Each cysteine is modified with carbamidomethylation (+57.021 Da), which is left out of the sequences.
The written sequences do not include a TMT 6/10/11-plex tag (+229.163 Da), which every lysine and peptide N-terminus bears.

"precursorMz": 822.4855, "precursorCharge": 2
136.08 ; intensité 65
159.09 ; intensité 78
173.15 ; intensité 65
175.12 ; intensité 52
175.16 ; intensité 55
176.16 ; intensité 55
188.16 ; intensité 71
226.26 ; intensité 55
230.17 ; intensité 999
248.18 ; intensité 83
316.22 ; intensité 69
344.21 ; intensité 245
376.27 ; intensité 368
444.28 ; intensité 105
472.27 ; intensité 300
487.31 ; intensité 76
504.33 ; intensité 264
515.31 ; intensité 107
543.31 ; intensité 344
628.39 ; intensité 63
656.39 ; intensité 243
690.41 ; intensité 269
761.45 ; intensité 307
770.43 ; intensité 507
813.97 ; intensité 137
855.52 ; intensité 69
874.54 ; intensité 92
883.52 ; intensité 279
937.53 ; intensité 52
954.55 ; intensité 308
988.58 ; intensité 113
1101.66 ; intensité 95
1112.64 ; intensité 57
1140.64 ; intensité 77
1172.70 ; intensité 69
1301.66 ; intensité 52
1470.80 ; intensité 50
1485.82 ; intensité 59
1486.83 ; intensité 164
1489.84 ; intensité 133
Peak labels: y1 +K = 376.27, y2 +Q = 504.33, y3 +W = 690.41, y4 +A = 761.45, y5 +I = 874.54, y6 +N = 988.58, y7 +L = 1101.66, y8 +A = 1172.70, b1 +N = 344.21, b2 +Q = 472.27, b3 +A = 543.31, b4 +L = 656.39, b5 +N = 770.43, b6 +I = 883.52, b7 +A = 954.55, b8 +W = 1140.64, y2-NH3 = 487.31, b7-NH3 = 937.53, a1 = 316.22, a2 = 444.28, a3 = 515.31, a4 = 628.39, a6 = 855.52, a8 = 1112.64, precursor-NH3²⁺ = 813.97, Imm-W = 159.09, tag ion = 230.17
First choice: NQALNIAWQK 0.99
Calculated mass: 1642.9561 Da
Error: +0.2 ppm
Protein match: Structural maintenance of chromosomes protein 2 (SMC2, O95347)
Organism: Homo sapiens
Precursor neutral mass: 1642.956 Da

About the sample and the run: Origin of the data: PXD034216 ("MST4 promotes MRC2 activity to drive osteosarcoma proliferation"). The sample derives from Homo sapiens. Sample details: strain: SaOS-2; material: osteosarcoma cells; tmt mix: MST4 overexpression and empty vector control, three replicates each. The protease here was trypsin. These are HCD spectra acquired on Orbitrap Fusion.